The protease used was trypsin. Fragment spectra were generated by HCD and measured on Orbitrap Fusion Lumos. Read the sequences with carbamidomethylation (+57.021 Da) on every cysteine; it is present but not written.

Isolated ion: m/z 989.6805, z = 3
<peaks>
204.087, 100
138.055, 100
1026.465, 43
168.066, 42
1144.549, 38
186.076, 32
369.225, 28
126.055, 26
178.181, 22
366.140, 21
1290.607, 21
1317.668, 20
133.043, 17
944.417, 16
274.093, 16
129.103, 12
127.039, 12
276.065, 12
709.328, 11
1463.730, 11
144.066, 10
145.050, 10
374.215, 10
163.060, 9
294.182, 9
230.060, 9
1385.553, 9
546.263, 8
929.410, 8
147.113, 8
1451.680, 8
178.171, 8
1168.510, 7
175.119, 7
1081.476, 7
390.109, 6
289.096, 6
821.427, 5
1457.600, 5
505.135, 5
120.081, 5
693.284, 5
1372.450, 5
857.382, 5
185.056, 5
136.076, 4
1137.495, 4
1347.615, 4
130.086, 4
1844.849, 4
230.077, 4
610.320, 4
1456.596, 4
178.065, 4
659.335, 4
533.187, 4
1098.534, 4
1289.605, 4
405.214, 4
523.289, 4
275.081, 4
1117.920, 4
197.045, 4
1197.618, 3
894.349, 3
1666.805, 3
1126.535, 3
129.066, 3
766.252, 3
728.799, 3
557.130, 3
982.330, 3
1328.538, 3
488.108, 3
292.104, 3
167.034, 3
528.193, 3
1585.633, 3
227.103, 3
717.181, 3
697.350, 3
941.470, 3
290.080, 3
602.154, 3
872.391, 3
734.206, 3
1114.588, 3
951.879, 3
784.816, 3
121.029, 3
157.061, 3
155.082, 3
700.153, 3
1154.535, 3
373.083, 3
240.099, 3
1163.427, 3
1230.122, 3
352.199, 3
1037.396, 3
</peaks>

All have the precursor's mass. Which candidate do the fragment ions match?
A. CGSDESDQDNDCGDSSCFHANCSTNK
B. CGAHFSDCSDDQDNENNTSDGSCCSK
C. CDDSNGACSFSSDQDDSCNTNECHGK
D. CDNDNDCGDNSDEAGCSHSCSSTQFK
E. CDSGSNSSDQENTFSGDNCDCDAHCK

Result: D, CDNDNDCGDNSDEAGCSHSCSSTQFK.

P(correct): 0.99
Annotated peaks: 120.081 is imm. F, 129.103 is y1-H2O, 130.086 is y1-NH3, 133.043 is a1, 147.113 is y1, 276.065 is b2, 294.182 is y2, 373.083 is b3-NH3, 390.109 is b3, 405.214 is y3-NH3, 488.108 is b4-NH3, 505.135 is b4, 523.289 is y4, 602.154 is b5-NH3, 610.320 is y5, 693.284 is y12²⁺, 697.350 is y6, 717.181 is b6-NH3, 728.799 is y13²⁺, 734.206 is b6, 784.816 is y14-NH3²⁺, 857.382 is y7, 894.349 is y16²⁺, 944.417 is y8, 1037.396 is y19²⁺, 1081.476 is y9, 1168.510 is y10, 1328.538 is y11, 1385.553 is y12, 1456.596 is y13, 1457.600 is y13 iso1, 1585.633 is y14